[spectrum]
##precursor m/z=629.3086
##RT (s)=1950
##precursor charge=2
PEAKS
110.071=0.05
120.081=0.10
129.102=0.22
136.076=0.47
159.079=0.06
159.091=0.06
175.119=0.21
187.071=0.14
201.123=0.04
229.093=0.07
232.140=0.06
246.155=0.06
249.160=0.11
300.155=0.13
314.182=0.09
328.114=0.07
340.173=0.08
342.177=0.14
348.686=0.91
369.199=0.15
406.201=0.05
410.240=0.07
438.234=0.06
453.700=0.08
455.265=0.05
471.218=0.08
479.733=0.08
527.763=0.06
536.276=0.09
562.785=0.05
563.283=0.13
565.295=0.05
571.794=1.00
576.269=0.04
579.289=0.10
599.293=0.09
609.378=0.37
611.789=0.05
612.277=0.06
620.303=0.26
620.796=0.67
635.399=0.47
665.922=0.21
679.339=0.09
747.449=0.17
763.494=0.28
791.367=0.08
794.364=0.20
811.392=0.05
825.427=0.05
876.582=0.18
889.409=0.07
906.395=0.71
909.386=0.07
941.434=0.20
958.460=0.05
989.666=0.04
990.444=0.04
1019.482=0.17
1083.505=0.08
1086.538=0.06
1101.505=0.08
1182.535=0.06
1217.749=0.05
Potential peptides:
#1 DALFDNGRHGR (confidence 0.99)
Molecular formula: C52H80N20O17
Precursor mass error: +1.3 ppm
Bond coverage: 8 of 10
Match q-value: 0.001
Protein: DNA-directed RNA polymerase subunit beta' (rpoC, B2UQY1)
Species: Akkermansia muciniphila
Measured neutral mass: 1256.603 Da
Cleavage: one end was not made by the enzyme
Peak assignments: {"y1": 175.12, "y2": 232.14, "y3": 369.20, "y6++": 348.69, "y7": 811.39, "y7++": 406.20, "y8": 958.46, "y8++": 479.73, "y9++": 536.28, "y10++": 571.79, "b2": 187.07, "b3": 300.16, "b8": 889.41, "b10": 1083.51, "y5-NH3": 565.30, "y6-NH3": 679.34, "y6-NH3++": 340.17, "y7-NH3": 794.36, "y8-NH3": 941.43, "y8-NH3++": 471.22, "y9-NH3++": 527.76, "y10-H2O++": 562.79, "y10-NH3++": 563.28, "a2": 159.08, "p-H2O++": 620.30, "p-NH3++": 620.80, "H immonium": 110.07, "F immonium": 120.08}

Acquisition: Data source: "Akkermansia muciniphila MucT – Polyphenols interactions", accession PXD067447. The specimen is from Akkermansia muciniphila ATCC BAA-835. Conditions of this sample: strain: MucT (ATCC BAA-835); material: cells; medium: basal medium; treatment: vehicle control; time: 12 h. The protease used was trypsin. The instrument in this experiment was Orbitrap Exploris 480; ions were fragmented by HCD.